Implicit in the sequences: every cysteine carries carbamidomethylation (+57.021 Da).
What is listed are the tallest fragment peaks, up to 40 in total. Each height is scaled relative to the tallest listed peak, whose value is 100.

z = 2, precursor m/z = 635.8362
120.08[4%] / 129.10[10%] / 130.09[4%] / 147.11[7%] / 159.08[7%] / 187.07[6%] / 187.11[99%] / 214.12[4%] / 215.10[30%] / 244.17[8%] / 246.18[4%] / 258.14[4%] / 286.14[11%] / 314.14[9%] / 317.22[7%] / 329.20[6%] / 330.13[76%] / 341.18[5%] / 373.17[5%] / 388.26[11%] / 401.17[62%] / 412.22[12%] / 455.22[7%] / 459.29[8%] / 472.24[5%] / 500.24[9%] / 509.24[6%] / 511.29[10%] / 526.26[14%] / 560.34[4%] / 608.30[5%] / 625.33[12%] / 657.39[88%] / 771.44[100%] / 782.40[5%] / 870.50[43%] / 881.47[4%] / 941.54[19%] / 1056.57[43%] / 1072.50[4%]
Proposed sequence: DVDAVNPTAAAVK, 99%
Modified residues: none; Chemical formula: C54H91N15O20; Precursor error: +1.1 ppm; Cleavages seen: 11 of 12; Taxon: Pisum sativum; Observed mass: 1269.658 Da
Peak annotations: y1-H2O+ 129.10, y1-NH3+ 130.09, y1+ 147.11, internal-DA-CO 159.08, internal-DA 187.07, a2+ 187.11, internal-VN 214.12, b2+ 215.10, y2+ 246.18, internal-VDA 286.14, y3+ 317.22, y7++ 329.20, b3+ 330.13, internal-PTAA 341.18, a4+ 373.17, y4+ 388.26, b4+ 401.17, internal-VNPT 412.22, y5+ 459.29, a5+ 472.24, b5+ 500.24, internal-PTAAAV 511.29, y6+ 560.34, y7+ 657.39, y8+ 771.44, y9+ 870.50, y10+ 941.54, y11+ 1056.57

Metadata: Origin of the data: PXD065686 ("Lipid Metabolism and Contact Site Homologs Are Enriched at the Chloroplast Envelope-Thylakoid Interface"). The biological source of the sample is Lathyrus oleraceus. Conditions of this sample: material: chloroplast membrane fraction; extract: sucrose gradient membrane fraction, in-gel tryptic digest. The protease used was trypsin. The data come from Orbitrap Eclipse.